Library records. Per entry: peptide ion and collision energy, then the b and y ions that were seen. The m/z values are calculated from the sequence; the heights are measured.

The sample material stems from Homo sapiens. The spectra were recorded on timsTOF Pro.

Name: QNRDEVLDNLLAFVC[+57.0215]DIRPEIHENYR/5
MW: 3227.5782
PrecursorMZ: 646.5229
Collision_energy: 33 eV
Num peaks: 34
243.11 43 b2+
338.18 54 y2+
359.67 23 y5++
371.68 60 b6++
399.21 29 b3+
416.21 41 y6++
452.23 16 y3+
485.73 65 b8++
514.24 29 b4+
529.26 42 y8++
542.75 19 b9++
581.27 20 y4+
599.30 81 b10++
643.28 93 b5+
663.85 99 y10++
718.33 17 y5+
721.36 59 y11++
742.35 100 b6+
801.38 46 y12++
831.41 8 y6+
850.91 28 y13++
855.43 23 b7+
924.45 26 y14++
951.95 42 b16++
959.97 58 y15++
960.45 28 y7+
970.46 33 b8+
1016.51 26 y16++
1057.51 17 y8+
1073.05 24 y17++
1084.50 15 b9+
1086.55 7 b18++
1130.07 61 y18++
1197.59 7 b10+

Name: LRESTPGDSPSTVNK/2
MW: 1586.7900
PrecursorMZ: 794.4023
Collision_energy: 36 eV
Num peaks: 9
399.24 61 b3+
587.31 70 b5+
732.39 59 y7+
741.39 30 b7+
847.42 15 y8+
856.42 100 b8+
904.44 38 y9+
943.45 30 b9+
1327.65 34 b13+

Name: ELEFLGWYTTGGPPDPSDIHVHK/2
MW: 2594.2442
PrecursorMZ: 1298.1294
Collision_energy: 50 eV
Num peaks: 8
284.17 16 y2+
519.24 36 b4+
520.30 97 y4+
689.35 30 b6+
875.43 40 b7+
932.49 64 y8+
1047.52 39 y9+
1298.65 100 y12+

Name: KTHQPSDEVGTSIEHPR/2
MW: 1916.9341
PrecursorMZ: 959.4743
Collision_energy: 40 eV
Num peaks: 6
409.23 25 y3+
495.27 100 b4+
538.27 57 y4+
794.38 26 b7+
896.46 49 y8+
1124.57 15 y10+

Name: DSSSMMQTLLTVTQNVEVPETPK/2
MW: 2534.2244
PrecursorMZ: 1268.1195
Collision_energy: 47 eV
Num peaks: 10
244.17 28 y2+
345.21 42 y3+
571.31 100 y5+
799.42 36 y7+
868.32 43 b8+
1012.53 40 y9+
1094.49 11 b10+
1241.64 26 y11+
1294.60 14 b12+
1340.71 48 y12+